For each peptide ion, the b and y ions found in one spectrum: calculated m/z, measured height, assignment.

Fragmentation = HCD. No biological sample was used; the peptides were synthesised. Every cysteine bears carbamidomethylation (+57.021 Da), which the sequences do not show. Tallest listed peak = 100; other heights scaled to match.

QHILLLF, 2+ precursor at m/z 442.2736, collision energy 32
(166.086,100) = y1+
(379.209,37) = b3+
(492.293,37) = b4+
(605.377,37) = b5+
(266.125,24) = b2+
(718.461,11) = b6+
(279.170,9) = y2+

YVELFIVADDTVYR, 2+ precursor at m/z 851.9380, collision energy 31
(938.458,100) = y8+
(1051.542,85) = y9+
(1198.610,74) = y10+
(839.389,70) = y7+
(392.182,56) = b3+
(263.139,41) = b2+
(505.266,41) = b4+
(768.352,37) = y6+
(175.119,19) = y1+
(653.325,15) = y5+
(1050.551,15) = b9+
(1311.694,15) = y11+
(538.298,11) = y4+
(652.334,11) = b5+

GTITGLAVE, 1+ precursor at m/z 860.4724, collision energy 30
(272.160,100) = b3+
(614.351,69) = b7+
(430.230,59) = b5+
(373.208,55) = b4+
(247.129,51) = y2+
(543.314,39) = b6+
(148.060,22) = y1+
(159.076,22) = b2+
(318.166,18) = y3+
(713.419,18) = b8+
(589.319,10) = y6+

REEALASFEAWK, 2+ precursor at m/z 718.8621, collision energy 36
(1033.495,100) = b9+
(1104.532,64) = b10+
(333.192,38) = y2+
(757.384,37) = b7+
(147.113,35) = y1+
(904.452,32) = b8+
(670.352,24) = b6+
(404.229,17) = y3+
(599.315,11) = b5+
(1290.611,9) = b11+
(415.194,7) = b3+
(486.231,6) = b4+
(379.196,5) = b7++
(533.272,4) = y4+
(286.151,3) = b2+
(645.809,3) = b11++
(335.680,2) = b6++
(767.372,2) = y6+
(517.251,1) = b9++
(680.340,1) = y5+
(838.409,1) = y7+

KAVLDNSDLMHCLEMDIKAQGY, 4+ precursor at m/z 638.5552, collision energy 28
(182.081,100) = y1+
(813.884,67) = b14++
(936.918,31) = b16++
(239.103,26) = y2+
(794.404,25) = y7+
(566.293,23) = y5+
(749.363,23) = b13++
(692.821,20) = b12++
(993.460,17) = b17++
(679.377,15) = y6+
(925.445,12) = y8+
(790.713,10) = b21+++
(843.421,10) = b8+
(463.226,8) = y8++
(527.319,7) = b5+
(641.362,7) = b6+
(771.706,7) = b20+++
(879.405,7) = b15++
(912.410,7) = y15++
(412.292,5) = b4+
(299.208,4) = b3+
(612.806,4) = b11++
(798.354,4) = y13++
(340.192,3) = y6++
(367.161,3) = y3+
(422.214,3) = b8++

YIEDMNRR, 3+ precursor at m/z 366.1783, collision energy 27
(410.690,100) = y6++
(467.232,82) = y7++
(288.655,37) = y4++
(346.169,18) = y5++
(175.119,8) = y1+
(277.155,2) = b2+

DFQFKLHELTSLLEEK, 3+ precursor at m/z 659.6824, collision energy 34
(819.446,100) = y7+
(793.943,72) = y13++
(147.113,68) = y1+
(263.103,68) = b2+
(276.155,68) = y2+
(523.259,60) = b8++
(718.398,60) = y6+
(932.530,56) = y8+
(391.161,48) = b3+
(599.819,48) = y10++
(518.282,44) = y4+
(1061.573,44) = y9+
(405.198,40) = y3+
(458.737,40) = b7++
(656.361,40) = y11++
(720.409,40) = y12++
(857.972,32) = y14++
(631.366,28) = y5+
(1198.631,28) = y10+
(779.409,20) = b6+
(579.801,16) = b9++
(916.468,16) = b7+
(538.230,12) = b4+
(673.841,12) = b11++
(1311.715,12) = y11+
(630.325,8) = b10++
(666.325,8) = b5+
(730.383,8) = b12++
(1045.510,8) = b8+

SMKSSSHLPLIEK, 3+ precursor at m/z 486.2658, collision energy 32
(599.376,100) = y5+
(373.169,56) = b7++
(745.330,34) = b7+
(619.859,27) = y11++
(147.113,24) = y1+
(276.155,22) = y2+
(389.239,22) = y3+
(300.192,19) = y5++
(555.811,16) = y10++
(712.460,15) = y6+
(429.711,14) = b8++
(608.271,12) = b6+
(534.779,11) = b10++
(858.414,11) = b8+
(219.080,8) = b2+
(502.324,8) = y4+
(425.263,7) = y7++
(478.237,5) = b9++
(1068.551,3) = b10+
(1110.615,3) = y10+
(356.734,2) = y6++
(468.779,2) = y8++
(591.321,2) = b11++
(685.379,2) = y12++
(849.519,2) = y7+
(347.175,1) = b3+
(434.207,1) = b4+
(936.551,1) = y8+
(1023.583,1) = y9+

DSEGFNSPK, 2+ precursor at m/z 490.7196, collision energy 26
(649.330,100) = y6+
(778.373,49) = y7+
(203.066,27) = b2+
(244.166,16) = y2+
(592.309,16) = y5+
(331.198,14) = y3+
(445.241,14) = y4+
(433.206,4) = y8++
(147.113,3) = y1+
(332.109,3) = b3+
(389.130,3) = b4+
(389.690,2) = y7++
(296.658,1) = y5++
(536.199,1) = b5+
(865.405,1) = y8+

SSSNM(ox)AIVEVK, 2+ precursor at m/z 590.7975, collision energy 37
(246.181,100) = y2+
(474.292,77) = y4+
(147.113,72) = y1+
(658.413,67) = y6+
(587.376,47) = y5+
(375.224,41) = y3+
(175.071,38) = b2+
(805.449,20) = y7+
(376.146,12) = b4+
(919.492,9) = y8+
(403.228,7) = y7++
(1006.524,7) = y9+
(523.182,5) = b5+
(594.219,3) = b6+
(707.303,3) = b7+
(460.250,1) = y8++